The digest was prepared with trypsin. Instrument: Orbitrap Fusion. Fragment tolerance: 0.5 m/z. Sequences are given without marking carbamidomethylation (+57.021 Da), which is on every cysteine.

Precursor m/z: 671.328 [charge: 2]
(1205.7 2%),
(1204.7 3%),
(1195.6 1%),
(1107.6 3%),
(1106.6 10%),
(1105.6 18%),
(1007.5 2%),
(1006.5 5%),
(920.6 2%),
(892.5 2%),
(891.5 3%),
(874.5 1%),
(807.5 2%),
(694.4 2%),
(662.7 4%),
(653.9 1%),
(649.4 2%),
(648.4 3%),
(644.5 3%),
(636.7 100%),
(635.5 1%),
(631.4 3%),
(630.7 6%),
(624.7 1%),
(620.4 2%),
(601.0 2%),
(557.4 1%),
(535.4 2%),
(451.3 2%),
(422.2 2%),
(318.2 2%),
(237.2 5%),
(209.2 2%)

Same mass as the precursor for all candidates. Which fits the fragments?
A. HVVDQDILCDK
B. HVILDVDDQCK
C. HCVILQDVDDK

Best fit: A

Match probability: 0.99
Matched peaks:
| m/z | ion |
|---|---|
| 209.2 | a2 |
| 237.2 | b2 |
| 318.2 | b3-H2O |
| 422.2 | y3 |
| 451.3 | b4 |
| 535.4 | y4 |
| 648.4 | y5 |
| 649.4 | y5 M+1 |
| 694.4 | b6 |
| 807.5 | b7 |
| 891.5 | y7 |
| 892.5 | y7 M+1 |
| 920.6 | b8 |
| 1006.5 | y8 |
| 1007.5 | y8 M+1 |
| 1105.6 | y9 |
| 1106.6 | y9 M+1 |
| 1195.6 | b10 |
| 1204.7 | y10 |
| 1205.7 | y10 M+1 |